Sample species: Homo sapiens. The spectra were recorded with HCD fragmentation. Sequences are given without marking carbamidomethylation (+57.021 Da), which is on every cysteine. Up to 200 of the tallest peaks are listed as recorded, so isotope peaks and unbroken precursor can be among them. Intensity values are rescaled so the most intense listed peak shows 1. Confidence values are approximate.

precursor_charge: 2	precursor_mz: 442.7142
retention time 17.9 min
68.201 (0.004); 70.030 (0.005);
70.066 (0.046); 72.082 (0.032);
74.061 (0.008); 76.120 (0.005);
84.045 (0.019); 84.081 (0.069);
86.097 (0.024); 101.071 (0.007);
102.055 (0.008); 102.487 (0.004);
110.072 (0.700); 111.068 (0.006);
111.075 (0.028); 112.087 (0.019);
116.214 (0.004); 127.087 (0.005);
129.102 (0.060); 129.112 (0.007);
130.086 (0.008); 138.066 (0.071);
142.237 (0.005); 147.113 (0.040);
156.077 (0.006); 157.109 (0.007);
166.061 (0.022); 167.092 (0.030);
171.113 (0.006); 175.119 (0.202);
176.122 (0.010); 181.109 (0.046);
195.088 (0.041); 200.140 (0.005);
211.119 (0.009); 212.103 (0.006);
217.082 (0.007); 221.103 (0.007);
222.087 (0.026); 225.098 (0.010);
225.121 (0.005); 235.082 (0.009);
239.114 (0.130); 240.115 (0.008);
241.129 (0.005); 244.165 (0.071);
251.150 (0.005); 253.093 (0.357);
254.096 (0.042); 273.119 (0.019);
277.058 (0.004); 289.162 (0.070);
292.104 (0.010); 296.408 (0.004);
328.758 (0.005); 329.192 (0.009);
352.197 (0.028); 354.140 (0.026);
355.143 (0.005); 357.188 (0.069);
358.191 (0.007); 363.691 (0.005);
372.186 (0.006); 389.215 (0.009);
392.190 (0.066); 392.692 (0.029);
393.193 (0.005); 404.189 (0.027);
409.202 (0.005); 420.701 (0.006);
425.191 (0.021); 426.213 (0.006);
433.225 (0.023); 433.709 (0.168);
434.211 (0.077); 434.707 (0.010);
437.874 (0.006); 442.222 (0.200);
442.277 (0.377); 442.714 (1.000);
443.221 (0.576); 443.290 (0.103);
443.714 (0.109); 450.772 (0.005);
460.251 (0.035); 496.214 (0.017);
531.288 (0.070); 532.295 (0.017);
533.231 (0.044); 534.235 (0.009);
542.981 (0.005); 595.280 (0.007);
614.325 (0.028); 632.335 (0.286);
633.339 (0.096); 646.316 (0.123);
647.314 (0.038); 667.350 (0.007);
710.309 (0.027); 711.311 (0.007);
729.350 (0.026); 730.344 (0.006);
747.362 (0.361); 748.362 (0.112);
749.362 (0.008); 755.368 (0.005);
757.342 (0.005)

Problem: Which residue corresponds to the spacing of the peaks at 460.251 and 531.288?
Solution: The distance between the peaks is 71.037, which fits the residue mass of alanine (A), 71.037.

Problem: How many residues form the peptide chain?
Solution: 8 residues.

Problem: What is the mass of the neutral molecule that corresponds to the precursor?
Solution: 883.414 Da = 2 × (m/z − 1.00728).

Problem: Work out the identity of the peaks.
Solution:
precursor²⁺ 442.714
immonium H 110.072
precursor²⁺+i 443.221
y7 747.362
b2 253.093
y6 632.335
y1 175.119
precursor-H2O²⁺ 433.709
y7+i 748.362
y6+i 633.339
precursor-H2O²⁺+i 434.211
y5 531.288
b2+i 254.096
y4 460.251
immonium V 72.082
immonium H+i 111.075
y6-H2O 614.325
b7 710.309
b3 354.140
y7-H2O 729.350
immonium R-NH3 112.087
y2-NH3 273.119
b5 496.214
y5+i 532.295
a2 225.098
y1+i 176.122
b2-H2O 235.082
y3 389.215
y7+2i 749.362
immonium T 74.061
b6 595.280
b7+i 711.311
DT internal 217.082
y1-H2O 157.109
immonium R 129.112
y3-NH3 372.186
AV internal 171.113
b3+i 355.143

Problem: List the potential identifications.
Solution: HDTAAVDR
Reliability: high, 99%